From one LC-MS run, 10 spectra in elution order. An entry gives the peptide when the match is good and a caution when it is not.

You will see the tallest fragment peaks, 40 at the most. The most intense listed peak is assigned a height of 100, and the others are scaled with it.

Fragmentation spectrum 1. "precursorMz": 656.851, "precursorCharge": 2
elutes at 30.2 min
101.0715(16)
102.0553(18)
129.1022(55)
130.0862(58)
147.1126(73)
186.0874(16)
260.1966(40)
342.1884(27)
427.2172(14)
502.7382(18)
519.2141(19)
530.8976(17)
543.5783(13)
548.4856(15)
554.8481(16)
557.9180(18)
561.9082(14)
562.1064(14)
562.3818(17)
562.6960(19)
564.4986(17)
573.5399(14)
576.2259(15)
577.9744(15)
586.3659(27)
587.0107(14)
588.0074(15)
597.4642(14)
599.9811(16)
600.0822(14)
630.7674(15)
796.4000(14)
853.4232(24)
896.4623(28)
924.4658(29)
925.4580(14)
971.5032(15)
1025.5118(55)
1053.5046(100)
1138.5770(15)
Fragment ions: 147.1126 y1 +K | 260.1966 y2 +I | 186.0874 b2 +GQ | 342.1884 b3 +R | 796.4000 b7 | 853.4232 b8 +G | 427.2172 b8 2+ | 924.4658 b9 +A | 1053.5046 b10 +E | 129.1022 y1-H2O | 130.0862 y1-NH3 | 896.4623 a9 | 1025.5118 a10 | 101.0715 immonium Q | 102.0553 immonium E
Peptide call: GQRPTQQGAEIK
ID confidence: 99%
Competing matches: none close
Explained intensity: 59%

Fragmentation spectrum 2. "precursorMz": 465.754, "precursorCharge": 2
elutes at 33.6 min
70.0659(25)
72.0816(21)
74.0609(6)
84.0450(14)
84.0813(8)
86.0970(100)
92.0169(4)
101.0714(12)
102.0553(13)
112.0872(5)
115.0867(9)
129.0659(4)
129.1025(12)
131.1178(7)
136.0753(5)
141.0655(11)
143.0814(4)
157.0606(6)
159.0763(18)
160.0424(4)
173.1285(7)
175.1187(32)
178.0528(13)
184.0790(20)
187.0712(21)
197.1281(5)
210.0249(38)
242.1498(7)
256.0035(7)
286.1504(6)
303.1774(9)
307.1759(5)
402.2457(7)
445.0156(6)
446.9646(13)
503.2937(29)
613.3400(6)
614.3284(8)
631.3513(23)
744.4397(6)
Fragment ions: 175.1187 y1 +R | 303.1774 y2 +Q | 402.2457 y3 +V | 503.2937 y4 +T | 631.3513 y5 +Q | 744.4397 y6 +I | 187.0712 b2 +GE | 286.1504 y2-NH3 | 613.3400 y5-H2O | 614.3284 y5-NH3 | 307.1759 y5-H2O 2+ | 159.0763 a2 | 242.1498 internal-IQ | 72.0816 immonium V | 74.0609 immonium T | 84.0450 immonium E-H2O | 86.0970 immonium L/I | 101.0714 immonium Q | 102.0553 immonium E | 112.0872 immonium R-NH3
Peptide call: GEIQTVQR
ID confidence: 99%
Competing matches: none close
Explained intensity: 63%

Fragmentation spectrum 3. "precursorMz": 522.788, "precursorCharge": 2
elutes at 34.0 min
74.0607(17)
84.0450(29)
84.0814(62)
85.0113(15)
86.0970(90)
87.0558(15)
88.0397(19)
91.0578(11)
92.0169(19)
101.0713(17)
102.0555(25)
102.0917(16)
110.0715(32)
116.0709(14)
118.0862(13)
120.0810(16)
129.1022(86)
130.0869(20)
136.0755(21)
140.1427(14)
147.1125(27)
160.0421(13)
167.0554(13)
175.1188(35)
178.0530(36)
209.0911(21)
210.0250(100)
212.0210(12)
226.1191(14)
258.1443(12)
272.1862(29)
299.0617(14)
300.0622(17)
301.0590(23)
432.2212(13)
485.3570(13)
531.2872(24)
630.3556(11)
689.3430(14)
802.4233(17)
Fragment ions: 147.1125 y1 +K | 689.3430 y6 | 802.4233 y7 +I | 129.1022 y1-H2O | 130.0869 y1-NH3 | 258.1443 y2-H2O | 226.1191 b2-NH3 | 87.0558 a1 | 84.0450 immonium E-H2O | 84.0814 immonium K-NH3 | 86.0970 immonium L/I | 88.0397 immonium D | 102.0555 immonium E
Peptide call: NKINDAIEK
ID confidence: 90%
Competing matches: none close
Explained intensity: 43%

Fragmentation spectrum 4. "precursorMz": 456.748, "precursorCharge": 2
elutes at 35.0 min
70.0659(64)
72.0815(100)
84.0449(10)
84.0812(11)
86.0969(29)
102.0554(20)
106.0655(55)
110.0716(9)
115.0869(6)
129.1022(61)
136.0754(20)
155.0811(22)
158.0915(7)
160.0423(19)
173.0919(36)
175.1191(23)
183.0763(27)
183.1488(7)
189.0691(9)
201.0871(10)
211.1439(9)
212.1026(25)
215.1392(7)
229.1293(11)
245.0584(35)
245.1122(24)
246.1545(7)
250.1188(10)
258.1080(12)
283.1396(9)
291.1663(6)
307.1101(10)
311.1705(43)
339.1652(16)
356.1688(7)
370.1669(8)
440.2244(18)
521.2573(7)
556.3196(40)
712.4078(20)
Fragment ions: 175.1191 y1 +R | 246.1545 y2 +A | 229.1293 y4 2+ +PN | 556.3196 y5 +V | 712.4078 y7 +GV | 201.0871 b2 +EA | 258.1080 b3 +G | 158.0915 y1-NH3 | 440.2244 y4-NH3 | 183.0763 b2-H2O | 339.1652 b4-H2O | 102.0554 a1 | 173.0919 a2 | 212.1026 internal-PN | 283.1396 internal-PNA | 311.1705 internal-VPN | 70.0659 immonium P | 72.0815 immonium V | 84.0449 immonium E-H2O
Peptide call: EAGVVPNAR
ID confidence: 99%
Competing matches: none close
Explained intensity: 57%

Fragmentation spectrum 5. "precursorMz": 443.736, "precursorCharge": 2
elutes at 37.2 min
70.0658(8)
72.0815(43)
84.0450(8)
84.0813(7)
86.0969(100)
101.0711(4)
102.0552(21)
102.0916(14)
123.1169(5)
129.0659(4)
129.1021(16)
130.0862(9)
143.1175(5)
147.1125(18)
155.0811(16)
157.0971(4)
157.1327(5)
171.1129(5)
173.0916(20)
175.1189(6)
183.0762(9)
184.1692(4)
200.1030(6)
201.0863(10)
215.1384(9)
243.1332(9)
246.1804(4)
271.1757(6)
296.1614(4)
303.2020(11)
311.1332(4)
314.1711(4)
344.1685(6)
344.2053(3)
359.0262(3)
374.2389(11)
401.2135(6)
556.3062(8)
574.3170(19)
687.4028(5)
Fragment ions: 175.1189 y1 +R | 401.2135 y3 +PE | 157.0971 b2 +VG | 129.1021 a2 | 70.0658 immonium P | 72.0815 immonium V | 84.0450 immonium E-H2O | 86.0969 immonium L/I | 102.0552 immonium E
Peptide call: VGDTLPER
ID confidence: 80%
Competing matches: something else (confidence 20%)

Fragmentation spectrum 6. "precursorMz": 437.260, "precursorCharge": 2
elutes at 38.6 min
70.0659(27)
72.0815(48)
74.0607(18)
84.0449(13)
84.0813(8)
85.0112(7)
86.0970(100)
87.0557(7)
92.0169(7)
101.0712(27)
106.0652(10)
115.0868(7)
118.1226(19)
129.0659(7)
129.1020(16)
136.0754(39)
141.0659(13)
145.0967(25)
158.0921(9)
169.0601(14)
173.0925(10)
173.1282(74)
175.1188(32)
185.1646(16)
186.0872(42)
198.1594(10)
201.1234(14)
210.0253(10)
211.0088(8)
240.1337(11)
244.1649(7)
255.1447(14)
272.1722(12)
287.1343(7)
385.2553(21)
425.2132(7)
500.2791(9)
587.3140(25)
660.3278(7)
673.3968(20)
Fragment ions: 175.1188 y1 +R | 673.3968 y6 | 201.1234 b2 +TV | 158.0921 y1-NH3 | 74.0607 a1 | 173.1282 a2 | 186.0872 internal-NA | 287.1343 internal-TNA | 72.0815 immonium V | 86.0970 immonium L/I | 87.0557 immonium N
Peptide call: TVTNAVLR
ID confidence: 80%
Competing matches: something else (confidence 20%)

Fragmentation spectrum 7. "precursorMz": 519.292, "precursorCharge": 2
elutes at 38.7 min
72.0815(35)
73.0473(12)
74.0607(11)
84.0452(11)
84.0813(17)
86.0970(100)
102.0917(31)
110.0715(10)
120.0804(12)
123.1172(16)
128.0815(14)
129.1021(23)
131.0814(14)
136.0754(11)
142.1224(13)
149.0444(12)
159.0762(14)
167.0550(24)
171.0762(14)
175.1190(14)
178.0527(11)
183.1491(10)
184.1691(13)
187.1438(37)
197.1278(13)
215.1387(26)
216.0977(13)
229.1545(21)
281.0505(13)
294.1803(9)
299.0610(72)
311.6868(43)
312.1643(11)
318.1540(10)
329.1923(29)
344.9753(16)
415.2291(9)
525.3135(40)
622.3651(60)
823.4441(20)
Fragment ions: 175.1190 y1 +R | 329.1923 y3 +PG | 525.3135 y5 +PV | 622.3651 y6 +P | 311.6868 y6 2+ | 823.4441 y8 +SN | 215.1387 b2 +IT | 312.1643 y3-NH3 | 197.1278 b2-H2O | 187.1438 a2 | 294.1803 internal-PPV | 72.0815 immonium V | 74.0607 immonium T | 86.0970 immonium L/I
Peptide call: ITSNPPVPGR
ID confidence: 99%
Competing matches: none close
Explained intensity: 51%

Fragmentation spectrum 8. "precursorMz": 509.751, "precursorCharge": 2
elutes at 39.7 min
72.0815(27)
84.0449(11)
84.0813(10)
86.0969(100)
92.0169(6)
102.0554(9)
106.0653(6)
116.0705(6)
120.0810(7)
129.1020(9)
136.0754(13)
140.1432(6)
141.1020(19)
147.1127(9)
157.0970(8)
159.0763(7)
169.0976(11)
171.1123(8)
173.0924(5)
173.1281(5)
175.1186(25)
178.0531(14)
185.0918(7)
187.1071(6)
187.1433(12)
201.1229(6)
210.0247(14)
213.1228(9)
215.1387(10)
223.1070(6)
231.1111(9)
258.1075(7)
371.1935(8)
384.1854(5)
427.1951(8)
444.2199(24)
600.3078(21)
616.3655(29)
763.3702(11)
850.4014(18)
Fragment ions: 175.1186 y1 +R | 444.2199 y4 +PGD | 600.3078 y6 +GV | 763.3702 y7 +Y | 850.4014 y8 +S | 169.0976 b2 +AP | 427.1951 y4-NH3 | 141.1020 a2 | 72.0815 immonium V | 136.0754 immonium Y
Peptide call: APSYGVPGDR
ID confidence: 99%
Competing matches: none close
Explained intensity: 33%

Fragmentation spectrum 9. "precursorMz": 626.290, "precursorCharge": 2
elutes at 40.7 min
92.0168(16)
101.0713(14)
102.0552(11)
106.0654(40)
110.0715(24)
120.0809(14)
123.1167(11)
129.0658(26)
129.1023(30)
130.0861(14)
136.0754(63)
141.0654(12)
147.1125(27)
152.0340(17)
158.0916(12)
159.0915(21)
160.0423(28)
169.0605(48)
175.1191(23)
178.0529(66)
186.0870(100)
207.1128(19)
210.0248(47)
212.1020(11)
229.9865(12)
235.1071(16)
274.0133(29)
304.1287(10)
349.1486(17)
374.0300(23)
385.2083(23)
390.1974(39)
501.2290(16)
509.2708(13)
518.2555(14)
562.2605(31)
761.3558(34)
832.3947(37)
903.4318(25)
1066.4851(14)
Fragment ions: 147.1125 y1 +K | 390.1974 y4 +GGE | 518.2555 y5 +Q | 761.3558 y7 +GW | 832.3947 y8 +A | 903.4318 y9 +A | 1066.4851 y10 +Y | 186.0870 b2 +GQ | 349.1486 b3 +Y | 129.1023 y1-H2O | 130.0861 y1-NH3 | 501.2290 y5-NH3 | 169.0605 b2-NH3 | 158.0916 a2 | 129.0658 internal-AG | 207.1128 internal-YA-CO | 235.1071 internal-YA | 101.0713 immonium Q | 102.0552 immonium E | 136.0754 immonium Y | 159.0915 immonium W
Peptide call: GQYAAGWQGGEK
ID confidence: 99%
Competing matches: none close
Explained intensity: 57%

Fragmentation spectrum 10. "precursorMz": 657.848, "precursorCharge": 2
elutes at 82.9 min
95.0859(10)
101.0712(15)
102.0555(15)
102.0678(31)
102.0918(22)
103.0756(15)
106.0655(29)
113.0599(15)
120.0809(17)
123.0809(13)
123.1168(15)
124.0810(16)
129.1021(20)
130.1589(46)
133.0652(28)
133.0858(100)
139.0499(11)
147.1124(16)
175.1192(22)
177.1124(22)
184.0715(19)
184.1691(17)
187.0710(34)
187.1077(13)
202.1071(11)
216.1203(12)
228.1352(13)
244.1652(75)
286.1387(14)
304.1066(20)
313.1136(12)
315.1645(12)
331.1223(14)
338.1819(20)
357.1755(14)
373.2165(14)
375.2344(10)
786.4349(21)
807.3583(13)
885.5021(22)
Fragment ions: 147.1124 y1 +K | 244.1652 y2 +P | 786.4349 y7 | 885.5021 y8 +V | 331.1223 b4 | 129.1021 y1-H2O | 184.0715 b3-H2O | 313.1136 b4-H2O | 286.1387 internal-GEV | 315.1645 internal-SVQ | 357.1755 internal-QID | 101.0712 immonium Q | 102.0555 immonium E
Peptide call: GSGEVVSVQIDPK
ID confidence: 90%
Competing matches: none close
Explained intensity: 31%

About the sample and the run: The biological source of the sample is Mycolicibacterium smegmatis MC2 155. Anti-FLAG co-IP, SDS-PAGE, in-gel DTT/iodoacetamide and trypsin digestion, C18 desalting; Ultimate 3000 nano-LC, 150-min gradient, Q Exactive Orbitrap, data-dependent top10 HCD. Recorded for this sample: strain: MC2155; treatment: anti-FLAG co-immunoprecipitation. The protease here was trypsin. MS/MS acquired on Q Exactive.